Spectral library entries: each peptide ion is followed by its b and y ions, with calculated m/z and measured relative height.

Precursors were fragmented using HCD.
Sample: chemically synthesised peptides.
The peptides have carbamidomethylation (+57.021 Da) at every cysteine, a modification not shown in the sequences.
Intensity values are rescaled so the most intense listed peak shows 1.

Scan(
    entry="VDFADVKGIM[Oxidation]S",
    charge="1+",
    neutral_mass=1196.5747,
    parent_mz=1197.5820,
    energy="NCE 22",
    mz=[433.208, 548.235, 551.286, 647.304, 650.354, 765.381, 775.398, 832.420, 836.418, 945.504, 983.487, 1092.539],
    intensity=[0.040, 0.280, 0.580, 0.590, 0.480, 0.100, 0.250, 0.230, 0.030, 1.000, 0.410, 0.370],
    label=["b4", "b5", "y5", "b6", "y6", "y7", "b7", "b8", "y8", "b9", "y9", "b10"]
)

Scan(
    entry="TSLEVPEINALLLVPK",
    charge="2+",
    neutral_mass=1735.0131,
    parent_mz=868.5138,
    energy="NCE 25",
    mz=[244.166, 302.171, 343.234, 431.214, 456.318, 530.282, 569.402, 603.876, 653.411, 774.474, 867.566, 980.650, 1109.693, 1206.746, 1305.814, 1393.794, 1434.857, 1492.862],
    intensity=[0.070, 0.030, 0.030, 0.230, 0.010, 0.260, 0.010, 0.080, 0.060, 0.010, 0.030, 0.010, 0.010, 1.000, 0.070, 0.010, 0.030, 0.020],
    label=["y2", "b3", "y3", "b4", "y4", "b5", "y5", "y11^2", "y12^2", "y14^2", "y8", "y9", "y10", "y11", "y12", "b13", "y13", "b14"]
)

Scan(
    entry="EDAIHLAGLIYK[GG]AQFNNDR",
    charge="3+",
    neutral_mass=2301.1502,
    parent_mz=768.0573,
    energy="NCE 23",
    mz=[175.119, 290.146, 316.114, 397.183, 404.189, 429.198, 432.702, 460.745, 517.287, 518.232, 553.771, 566.257, 635.302, 665.300, 679.341, 691.844, 719.888, 750.378, 755.407, 776.897, 793.359, 807.400, 812.416, 819.436, 864.396, 868.958, 892.970, 920.484, 937.487, 949.992, 994.029, 1007.013, 1033.568, 1064.526, 1106.534, 1196.631, 1269.597],
    intensity=[0.130, 0.050, 0.180, 0.040, 0.100, 0.050, 0.030, 0.050, 0.040, 0.290, 0.350, 0.180, 0.570, 0.600, 0.180, 0.190, 0.390, 0.210, 0.260, 0.130, 0.720, 0.090, 0.200, 0.230, 1.000, 0.150, 0.140, 0.500, 0.510, 0.050, 0.050, 0.050, 0.600, 0.110, 0.200, 0.290, 0.150],
    label=["y1", "y2", "b3", "y6^2", "y3", "b4", "y7^2", "b9^2", "b10^2", "y4", "y8^2", "b5", "y9^2", "y5", "b6", "y10^2", "b12^2", "b7", "b13^2", "y12^2", "y6", "b8", "y13^2", "b14^2", "y7", "y14^2", "b15^2", "b9", "y15^2", "b16^2", "y16^2", "b17^2", "b10", "b18^2", "y8", "b11", "y9"]
)

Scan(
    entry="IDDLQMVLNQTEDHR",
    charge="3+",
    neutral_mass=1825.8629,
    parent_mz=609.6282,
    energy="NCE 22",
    mz=[229.118, 312.178, 344.145, 427.205, 450.202, 457.229, 506.744, 556.278, 585.288, 621.798, 657.295, 685.828, 716.328, 742.370, 785.354, 799.883, 815.397, 857.397, 899.397, 1012.481, 1111.549],
    intensity=[0.270, 0.040, 0.200, 0.020, 0.040, 0.060, 0.090, 0.130, 0.060, 0.360, 0.060, 0.450, 0.040, 0.190, 0.020, 1.000, 0.040, 1.000, 0.050, 0.060, 0.020],
    label=["b2", "y2", "b3", "y3", "y7^2", "b4", "y8^2", "y9^2", "b5", "y10^2", "y5", "y11^2", "b6", "y12^2", "y6", "y13^2", "b7", "y14^2", "y7", "y8", "y9"]
)

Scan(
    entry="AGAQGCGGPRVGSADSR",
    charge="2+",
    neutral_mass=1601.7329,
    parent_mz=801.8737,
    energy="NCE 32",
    mz=[175.119, 200.103, 262.151, 328.162, 501.260, 592.269, 659.257, 691.337, 912.410, 1226.569, 1341.596, 1428.628],
    intensity=[0.050, 0.030, 1.000, 0.010, 0.010, 0.040, 0.010, 0.030, 0.020, 0.010, 0.800, 0.020],
    label=["y1", "b3", "y2", "b4", "y10^2", "y6", "b8", "y7", "b10", "b14", "b15", "b16"]
)

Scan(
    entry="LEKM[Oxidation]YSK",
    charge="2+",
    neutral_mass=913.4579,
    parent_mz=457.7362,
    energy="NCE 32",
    mz=[147.113, 234.145, 243.134, 336.673, 371.229, 397.208, 401.194, 518.264, 544.244, 672.339, 801.381],
    intensity=[0.552, 0.284, 0.478, 0.179, 0.060, 0.358, 0.164, 0.030, 0.463, 1.000, 0.746],
    label=["y1", "y2", "b2", "y5^2", "b3", "y3", "y6^2", "b4", "y4", "y5", "y6"]
)

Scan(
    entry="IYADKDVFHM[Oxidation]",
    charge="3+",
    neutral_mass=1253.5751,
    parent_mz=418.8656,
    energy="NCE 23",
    mz=[166.053, 277.155, 303.112, 396.689, 450.181, 454.203, 489.721, 549.249, 571.253, 664.276, 792.371, 907.398, 978.435],
    intensity=[0.070, 0.070, 0.070, 0.070, 0.070, 0.080, 0.660, 0.040, 1.000, 0.080, 0.030, 0.040, 0.010],
    label=["y1", "b2", "y2", "y6^2", "y3", "y7^2", "y8^2", "y4", "y9^2", "y5", "y6", "y7", "y8"]
)

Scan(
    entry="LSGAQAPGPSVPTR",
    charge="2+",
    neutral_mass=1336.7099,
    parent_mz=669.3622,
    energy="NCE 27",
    mz=[175.119, 201.123, 258.145, 329.182, 373.219, 405.727, 441.246, 457.241, 472.288, 528.278, 612.820, 625.330, 656.373, 682.352, 713.394, 810.447, 881.484, 965.505, 1009.543, 1137.601],
    intensity=[0.010, 0.020, 0.030, 0.050, 0.170, 0.050, 0.030, 0.060, 0.010, 0.180, 0.010, 0.020, 0.050, 0.010, 0.040, 1.000, 0.210, 0.030, 0.080, 0.020],
    label=["y1", "b2", "b3", "b4", "y3", "y8^2", "y9^2", "b5", "y4", "b6", "y13^2", "b7", "y6", "b8", "y7", "y8", "y9", "b11", "y10", "y12"]
)

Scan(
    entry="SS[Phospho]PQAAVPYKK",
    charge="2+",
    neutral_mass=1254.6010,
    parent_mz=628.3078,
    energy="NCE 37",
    mz=[147.113, 275.208, 352.090, 438.271, 501.293, 535.324, 634.392, 705.429, 776.466, 904.525, 1001.578],
    intensity=[0.150, 0.240, 0.010, 0.050, 0.300, 1.000, 0.140, 0.170, 0.430, 0.300, 0.070],
    label=["y1", "y2", "b3", "y3", "y9^2", "y4", "y5", "y6", "y7", "y8", "y9"]
)

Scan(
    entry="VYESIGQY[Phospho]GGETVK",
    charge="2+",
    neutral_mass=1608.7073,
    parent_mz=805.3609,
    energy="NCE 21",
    mz=[147.113, 263.139, 347.229, 392.182, 479.214, 509.716, 590.314, 592.298, 609.774, 649.319, 674.295, 755.827, 833.344, 961.403, 1018.424, 1020.407, 1131.508, 1218.540, 1347.583],
    intensity=[0.040, 0.180, 0.030, 0.120, 0.110, 0.060, 0.090, 0.170, 0.030, 0.030, 0.350, 0.090, 0.150, 0.090, 1.000, 0.040, 0.120, 0.260, 0.070],
    label=["y1", "b2", "y3", "b3", "b4", "y9^2", "y6", "b5", "y11^2", "b6", "y12^2", "y13^2", "y7", "y8", "y9", "b8", "y10", "y11", "y12"]
)